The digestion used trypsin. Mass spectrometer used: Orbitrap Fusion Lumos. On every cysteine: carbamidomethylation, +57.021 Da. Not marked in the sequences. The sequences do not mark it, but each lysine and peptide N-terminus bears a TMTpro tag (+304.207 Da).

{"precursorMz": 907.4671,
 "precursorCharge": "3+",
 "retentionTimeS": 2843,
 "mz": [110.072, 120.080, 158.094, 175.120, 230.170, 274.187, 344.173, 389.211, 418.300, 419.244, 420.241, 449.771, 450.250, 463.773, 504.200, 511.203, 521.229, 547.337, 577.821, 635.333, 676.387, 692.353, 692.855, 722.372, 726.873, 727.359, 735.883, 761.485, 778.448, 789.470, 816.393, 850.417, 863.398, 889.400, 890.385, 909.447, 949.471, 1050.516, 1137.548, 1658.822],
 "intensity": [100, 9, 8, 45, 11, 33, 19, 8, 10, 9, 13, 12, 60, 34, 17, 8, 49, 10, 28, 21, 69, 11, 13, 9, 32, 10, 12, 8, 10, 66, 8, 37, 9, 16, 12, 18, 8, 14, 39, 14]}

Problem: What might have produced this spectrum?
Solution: LEELHLDDNSISTVGVEDGAFR
Certainty: 99%
Next best: nothing close

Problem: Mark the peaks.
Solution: 110.072 (H immonium), 676.387 (b3), 789.470 (b4), 450.250 (y4), 175.120 (y1), 1137.548 (y11), 850.417 (y8), 463.773 (b5++), 726.873 (b10-H2O++), 577.821 (b7++), 635.333 (b8++), 889.400 (y17-NH3++), 1050.516 (y10), 692.855 (b9++ isotope), 735.883 (b10++), 692.353 (b9++), 547.337 (b2), 418.300 (b1), 727.359 (b10-NH3++), 120.080 (F immonium), 158.094 (y1-NH3), 949.471 (y9)

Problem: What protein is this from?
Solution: Leucine-rich repeat transmembrane protein FLRT2 (Flrt2, Q8BLU0), residues 135 to 156.